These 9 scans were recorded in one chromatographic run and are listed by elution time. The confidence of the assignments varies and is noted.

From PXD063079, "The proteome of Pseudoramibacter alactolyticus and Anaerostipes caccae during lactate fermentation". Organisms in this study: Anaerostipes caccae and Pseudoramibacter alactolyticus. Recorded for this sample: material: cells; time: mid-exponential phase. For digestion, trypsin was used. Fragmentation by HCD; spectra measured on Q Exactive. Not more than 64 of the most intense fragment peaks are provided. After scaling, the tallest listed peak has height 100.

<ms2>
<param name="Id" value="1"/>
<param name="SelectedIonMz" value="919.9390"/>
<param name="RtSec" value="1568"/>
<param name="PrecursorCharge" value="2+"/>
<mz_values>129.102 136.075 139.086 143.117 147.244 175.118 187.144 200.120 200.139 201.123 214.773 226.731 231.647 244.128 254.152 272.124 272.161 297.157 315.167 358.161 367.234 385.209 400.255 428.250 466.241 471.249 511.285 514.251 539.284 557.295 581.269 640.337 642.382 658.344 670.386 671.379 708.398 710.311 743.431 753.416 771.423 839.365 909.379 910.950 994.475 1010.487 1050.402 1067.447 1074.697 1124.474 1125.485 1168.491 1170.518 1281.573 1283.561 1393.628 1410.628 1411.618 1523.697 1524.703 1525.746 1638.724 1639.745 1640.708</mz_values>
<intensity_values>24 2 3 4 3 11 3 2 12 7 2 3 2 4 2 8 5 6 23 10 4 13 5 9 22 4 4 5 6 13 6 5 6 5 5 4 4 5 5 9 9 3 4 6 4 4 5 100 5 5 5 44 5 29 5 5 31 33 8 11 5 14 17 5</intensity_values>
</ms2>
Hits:
- AKDIELTPMEEDYQR via the M+1 peak (99%)
Labelled peaks:
1067.45 y8
1168.49 y9
1410.63 y11
1281.57 y10
315.17 b3
466.24 y3
1638.72 y13
557.30 b5
200.14 b2
1524.70 y12+i
175.12 y1
358.16 internal DIE
753.42 b7-H2O
428.25 b4
771.42 b7
1523.70 y12
642.38 a6
297.16 b3-H2O
539.28 b5-H2O
581.27 y4
710.31 y5
400.26 a4
743.43 a7
670.39 b6
244.13 internal KD
471.25 internal DIEL
839.37 y6
136.08 Imm-Y

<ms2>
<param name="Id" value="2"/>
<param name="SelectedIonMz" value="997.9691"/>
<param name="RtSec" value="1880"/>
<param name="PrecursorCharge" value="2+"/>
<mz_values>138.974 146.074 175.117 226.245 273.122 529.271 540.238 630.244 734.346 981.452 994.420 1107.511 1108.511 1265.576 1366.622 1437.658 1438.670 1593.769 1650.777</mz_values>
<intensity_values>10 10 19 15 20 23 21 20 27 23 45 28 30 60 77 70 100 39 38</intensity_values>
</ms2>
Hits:
- ASNAGGVATSALEMTQNSER via the M+1 peak (99%)
Labelled peaks:
1438.67 y13+i
1366.62 y12
1437.66 y13
1265.58 y11
994.42 y8
1593.77 y15
1650.78 y16
1108.51 y9+i
1107.51 y9
734.35 y6
540.24 b7-NH3
273.12 b3
175.12 y1

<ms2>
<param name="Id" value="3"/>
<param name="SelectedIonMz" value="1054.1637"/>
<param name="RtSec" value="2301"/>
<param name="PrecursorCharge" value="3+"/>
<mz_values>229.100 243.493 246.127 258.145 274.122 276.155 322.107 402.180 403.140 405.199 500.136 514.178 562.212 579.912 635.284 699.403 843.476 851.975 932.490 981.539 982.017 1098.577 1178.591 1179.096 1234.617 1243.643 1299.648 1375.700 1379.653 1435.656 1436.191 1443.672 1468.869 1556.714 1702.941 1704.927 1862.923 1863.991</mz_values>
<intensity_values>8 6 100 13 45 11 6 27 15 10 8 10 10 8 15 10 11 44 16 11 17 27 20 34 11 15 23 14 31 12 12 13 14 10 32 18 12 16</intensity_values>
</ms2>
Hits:
- C(cam)IQC(cam)NQC(cam)SFVC(cam)PHAAIRPVLLTEEEK via the M+1 peak (90%)
Labelled peaks:
246.13 a2
274.12 b2
851.98 y15^2
1179.10 y20^2+i
1702.94 y15
1379.65 y23^2
402.18 b3
1098.58 y19^2
1299.65 y22^2
1178.59 y20^2
635.28 y5
403.14 internal QC(cam)N
258.15 y2-H2O
1443.67 y24^2
843.48 y15-NH3^2
276.16 y2
981.54 y17^2
562.21 b4
699.40 y12^2
405.20 y3

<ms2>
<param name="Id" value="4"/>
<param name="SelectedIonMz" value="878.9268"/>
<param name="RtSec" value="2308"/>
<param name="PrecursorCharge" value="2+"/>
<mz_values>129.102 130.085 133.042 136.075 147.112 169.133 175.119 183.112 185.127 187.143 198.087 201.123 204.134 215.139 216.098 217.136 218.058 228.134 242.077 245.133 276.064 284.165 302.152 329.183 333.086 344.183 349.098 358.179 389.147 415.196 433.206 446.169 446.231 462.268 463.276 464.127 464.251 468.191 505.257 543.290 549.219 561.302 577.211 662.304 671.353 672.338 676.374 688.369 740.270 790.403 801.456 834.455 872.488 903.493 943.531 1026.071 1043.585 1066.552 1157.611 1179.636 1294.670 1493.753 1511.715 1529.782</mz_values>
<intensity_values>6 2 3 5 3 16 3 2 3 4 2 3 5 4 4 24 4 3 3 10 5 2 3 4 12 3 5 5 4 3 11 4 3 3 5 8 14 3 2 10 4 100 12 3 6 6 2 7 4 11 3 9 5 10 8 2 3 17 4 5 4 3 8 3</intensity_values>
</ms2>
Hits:
- IMGC(cam)DIYLTQPPYGK via the M+1 peak (99%)
Labelled peaks:
561.30 y5
217.14 a2
1066.55 y9
464.25 y4
333.09 internal GC(cam)D
577.21 b5
790.40 y7
903.49 y8
245.13 b2
464.13 internal MGC(cam)D
1511.72 y13
129.10 y1-H2O
672.34 y6-NH3
1179.64 y10
204.13 y2
136.08 Imm-Y
349.10 internal MGC(cam)
276.06 internal C(cam)D
389.15 internal C(cam)DI
446.17 internal GC(cam)DI
187.14 internal LT-CO
1294.67 y11
218.06 internal GC(cam)
215.14 internal LT
147.11 y1
415.20 internal PPYG
133.04 Imm-C(cam)
302.15 b3
130.09 y1-NH3

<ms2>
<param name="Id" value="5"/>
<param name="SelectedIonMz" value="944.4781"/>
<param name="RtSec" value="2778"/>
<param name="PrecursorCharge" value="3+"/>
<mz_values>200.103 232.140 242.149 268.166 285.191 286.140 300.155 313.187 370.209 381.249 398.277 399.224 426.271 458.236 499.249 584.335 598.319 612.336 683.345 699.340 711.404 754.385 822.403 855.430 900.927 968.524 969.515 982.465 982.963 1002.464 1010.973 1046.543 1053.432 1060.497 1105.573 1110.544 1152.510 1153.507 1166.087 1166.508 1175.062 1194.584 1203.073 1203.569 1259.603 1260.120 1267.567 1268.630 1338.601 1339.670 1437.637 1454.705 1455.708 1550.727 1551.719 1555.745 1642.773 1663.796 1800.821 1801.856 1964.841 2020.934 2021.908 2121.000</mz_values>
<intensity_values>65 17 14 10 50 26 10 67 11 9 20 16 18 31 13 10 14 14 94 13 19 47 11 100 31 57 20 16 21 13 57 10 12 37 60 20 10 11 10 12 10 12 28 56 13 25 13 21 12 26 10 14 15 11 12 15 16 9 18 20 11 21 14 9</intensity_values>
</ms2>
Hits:
- GAAILGEVVGYGTSTDAYHITAPQPEGR via the M+1 peak (99%)
Labelled peaks:
855.43 y8
683.35 y6
313.19 b4
200.10 b3
1105.57 y10
968.52 y9
1010.97 y19^2
1203.57 y23^2+i
285.19 a4
754.39 y7
1060.50 y20^2
900.93 y17^2
458.24 y4
1203.07 y23^2
286.14 internal GEV
1339.67 y12
982.96 y18^2+i
1268.63 y11
2020.93 y19
398.28 a5
711.40 b8
426.27 b5
232.14 y2
1642.77 y15
399.22 internal LGEV
982.47 y18^2
1455.71 y13+i
1555.75 y14
1454.71 y13
612.34 b7
1259.60 y24^2
1002.46 y19-NH3^2
300.16 internal LGE

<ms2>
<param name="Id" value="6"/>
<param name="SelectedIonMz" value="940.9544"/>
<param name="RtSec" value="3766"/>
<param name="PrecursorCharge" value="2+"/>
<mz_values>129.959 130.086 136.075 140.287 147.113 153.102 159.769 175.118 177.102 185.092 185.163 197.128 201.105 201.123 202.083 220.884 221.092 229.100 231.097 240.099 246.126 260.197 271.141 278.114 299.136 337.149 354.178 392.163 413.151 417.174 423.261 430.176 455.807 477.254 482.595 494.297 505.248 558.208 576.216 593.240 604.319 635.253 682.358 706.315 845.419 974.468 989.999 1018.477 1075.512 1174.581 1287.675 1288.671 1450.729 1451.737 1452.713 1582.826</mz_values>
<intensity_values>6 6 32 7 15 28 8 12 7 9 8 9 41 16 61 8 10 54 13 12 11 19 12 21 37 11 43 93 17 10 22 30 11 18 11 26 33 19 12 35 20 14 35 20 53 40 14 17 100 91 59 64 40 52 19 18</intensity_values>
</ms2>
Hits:
- SNPMYIVTEYGMAYLK via the M+1 peak (99%)
Labelled peaks:
1075.51 y9
392.16 internal PMY
1174.58 y10
1288.67 y11+i
202.08 b2
1287.68 y11
229.10 internal PM
845.42 y7
1451.74 y12+i
201.11 internal PM-CO
974.47 y8
1450.73 y12
299.14 b3
682.36 y6
593.24 b5
505.25 internal PMYI
136.08 Imm-Y
430.18 b4
494.30 y4
423.26 y3
604.32 internal PMYIV
260.20 y2
413.15 b4-NH3
201.12 internal VT
147.11 y1
231.10 internal TE
576.22 b5-NH3
271.14 a3
221.09 internal YG
130.09 y1-NH3

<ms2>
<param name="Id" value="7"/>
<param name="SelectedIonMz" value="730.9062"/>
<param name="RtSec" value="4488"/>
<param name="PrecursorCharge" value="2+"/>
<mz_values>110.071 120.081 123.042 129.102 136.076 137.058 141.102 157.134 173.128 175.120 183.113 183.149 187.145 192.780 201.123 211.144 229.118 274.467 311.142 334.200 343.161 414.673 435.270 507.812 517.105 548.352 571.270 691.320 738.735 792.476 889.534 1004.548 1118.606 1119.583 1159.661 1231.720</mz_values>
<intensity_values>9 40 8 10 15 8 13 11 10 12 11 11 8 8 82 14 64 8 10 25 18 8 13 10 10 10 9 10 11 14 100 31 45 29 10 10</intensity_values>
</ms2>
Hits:
- DLLNDPIMILFR via the M+1 peak (99%)
Labelled peaks:
889.53 y7
201.12 a2
229.12 b2
1118.61 y9
120.08 Imm-F
1004.55 y8
343.16 internal LND
792.48 y6
211.14 internal PI
435.27 y3
175.12 y1
183.15 internal PI-CO
548.35 y4
571.27 b5

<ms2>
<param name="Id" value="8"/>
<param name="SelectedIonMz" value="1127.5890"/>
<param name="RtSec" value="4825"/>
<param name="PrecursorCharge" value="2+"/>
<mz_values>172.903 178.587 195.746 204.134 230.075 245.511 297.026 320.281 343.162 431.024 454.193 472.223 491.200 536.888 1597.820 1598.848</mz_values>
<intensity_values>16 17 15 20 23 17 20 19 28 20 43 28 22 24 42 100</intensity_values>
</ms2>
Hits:
- DNLGAIAPFFGELNDLTLFGK via the M+2 peak (60%)
Labelled peaks:
454.19 b5-NH3
1597.82 y14
343.16 b3
230.08 b2
204.13 y2

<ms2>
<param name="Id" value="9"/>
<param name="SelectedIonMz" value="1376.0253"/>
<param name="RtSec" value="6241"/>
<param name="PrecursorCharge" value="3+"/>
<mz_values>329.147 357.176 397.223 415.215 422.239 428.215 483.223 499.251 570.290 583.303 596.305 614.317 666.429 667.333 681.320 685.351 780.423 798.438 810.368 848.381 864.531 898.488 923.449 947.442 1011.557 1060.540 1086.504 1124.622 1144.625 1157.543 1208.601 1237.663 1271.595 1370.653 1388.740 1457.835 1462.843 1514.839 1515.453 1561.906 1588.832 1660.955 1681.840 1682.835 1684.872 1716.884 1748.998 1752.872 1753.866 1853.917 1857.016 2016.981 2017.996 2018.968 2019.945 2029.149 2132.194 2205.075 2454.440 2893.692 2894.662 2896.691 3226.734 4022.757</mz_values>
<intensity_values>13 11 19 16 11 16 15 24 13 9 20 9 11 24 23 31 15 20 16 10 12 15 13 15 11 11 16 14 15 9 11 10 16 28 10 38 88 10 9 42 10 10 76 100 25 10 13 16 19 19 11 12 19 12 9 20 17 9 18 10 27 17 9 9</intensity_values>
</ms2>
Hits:
- AAADVAAYDVIFLGFPIWWYTAPTIVNAYLESGDFAGK via the M+3 peak (99%)
Labelled peaks:
1682.84 y16+i
1681.84 y16
1370.65 y13
499.25 b6
681.32 y7
1853.92 y18
1753.87 y17+i
2018.00 y37-NH3^2
397.22 internal PIW
1086.50 y10
810.37 y8
428.22 b5
1271.60 y12
1752.87 y17
947.44 b10
570.29 b7
923.45 y9
329.15 b4
2016.98 y19
422.24 y4
357.18 internal AADV
1060.54 b11
1588.83 y28^2
848.38 b9
1716.88 b17-H2O
583.30 internal PIWW
1157.54 y11